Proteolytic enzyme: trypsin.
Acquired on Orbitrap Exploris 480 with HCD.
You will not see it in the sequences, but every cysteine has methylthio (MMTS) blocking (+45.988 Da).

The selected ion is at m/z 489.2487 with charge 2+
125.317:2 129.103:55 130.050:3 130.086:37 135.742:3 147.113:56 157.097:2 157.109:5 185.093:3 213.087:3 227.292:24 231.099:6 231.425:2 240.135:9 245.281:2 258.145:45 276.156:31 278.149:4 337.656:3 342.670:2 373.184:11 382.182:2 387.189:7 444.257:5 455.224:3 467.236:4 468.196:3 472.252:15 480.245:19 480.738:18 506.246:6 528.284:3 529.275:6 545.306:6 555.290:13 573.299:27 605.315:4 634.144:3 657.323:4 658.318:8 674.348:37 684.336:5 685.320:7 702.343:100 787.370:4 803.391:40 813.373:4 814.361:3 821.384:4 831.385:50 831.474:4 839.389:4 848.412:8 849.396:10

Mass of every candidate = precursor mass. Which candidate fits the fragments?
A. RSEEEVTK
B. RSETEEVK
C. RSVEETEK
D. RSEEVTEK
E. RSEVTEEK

E, that is, RSEVTEEK.

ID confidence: 99%
Peak labels: 147.113 y1, 276.156 y2, 506.246 y4, 605.315 y5, 821.384 y7, 373.184 b3, 472.252 b4, 573.299 b5, 702.343 b6, 831.385 b7, 129.103 y1-H2O, 130.086 y1-NH3, 258.145 y2-H2O, 387.189 y3-H2O, 455.224 b4-NH3, 555.290 b5-H2O, 278.149 b5-H2O++, 684.336 b6-H2O, 685.320 b6-NH3, 342.670 b6-H2O++, 813.373 b7-H2O, 814.361 b7-NH3, 444.257 a4, 545.306 a5, 674.348 a6, 803.391 a7, 480.245 p-H2O++, 480.738 p-NH3++, 213.087 int(TE-H2O), 231.099 int(TE)